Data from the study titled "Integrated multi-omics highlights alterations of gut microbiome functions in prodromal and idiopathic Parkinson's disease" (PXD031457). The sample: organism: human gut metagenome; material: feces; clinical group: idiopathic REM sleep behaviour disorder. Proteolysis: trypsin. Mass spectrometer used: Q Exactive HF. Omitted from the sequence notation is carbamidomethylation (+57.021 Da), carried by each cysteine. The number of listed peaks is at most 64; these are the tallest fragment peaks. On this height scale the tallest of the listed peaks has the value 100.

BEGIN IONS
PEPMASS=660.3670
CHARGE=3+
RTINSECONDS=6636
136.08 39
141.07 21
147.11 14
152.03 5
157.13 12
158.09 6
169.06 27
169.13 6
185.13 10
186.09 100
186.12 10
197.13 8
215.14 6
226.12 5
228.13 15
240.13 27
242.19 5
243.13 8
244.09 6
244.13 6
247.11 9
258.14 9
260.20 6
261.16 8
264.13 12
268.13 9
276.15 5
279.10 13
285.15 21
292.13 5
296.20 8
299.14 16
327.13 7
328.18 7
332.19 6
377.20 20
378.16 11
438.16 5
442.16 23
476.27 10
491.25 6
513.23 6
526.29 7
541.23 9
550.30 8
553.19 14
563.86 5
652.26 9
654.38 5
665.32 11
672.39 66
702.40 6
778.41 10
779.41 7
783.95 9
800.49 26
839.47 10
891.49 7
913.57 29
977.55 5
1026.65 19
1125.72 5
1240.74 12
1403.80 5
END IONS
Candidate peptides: {"ANVQYYDVILKPVVTEK": "near certain"}
Elemental formula: C92H147N21O27
Theoretical neutral mass: 1978.0775 Da
Mass error: +0.8 ppm
Share of listed intensity explained: 73%
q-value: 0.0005
Matched peaks: 136.08: immonium Y, 147.11: y1, 158.09: a2, 169.06: b2-NH3, 169.13: internal PV-CO, 186.09: b2, 197.13: internal PV, 228.13: internal VQ, 242.19: internal LK, 258.14: y2-H2O, 264.13: internal QY-CO, 268.13: b3-NH3, 276.15: y2, 279.10: internal YD, 285.15: b3, 292.13: internal QY, 296.20: internal PVV, 299.14: internal YY-CO, 327.13: internal YY, 328.18: y6-NH3++, 377.20: y3, 378.16: internal YDV, 442.16: internal YYD, 476.27: y4, 491.25: internal YDVI, 526.29: internal PVVTE, 541.23: internal YYDV, 654.38: y6-H2O, 672.39: y6, 702.40: y12++, 783.95: y13++, 800.49: y7, 839.47: y14-NH3++, 913.57: y8, 1026.65: y9, 1125.72: y10, 1240.74: y11, 1403.80: y12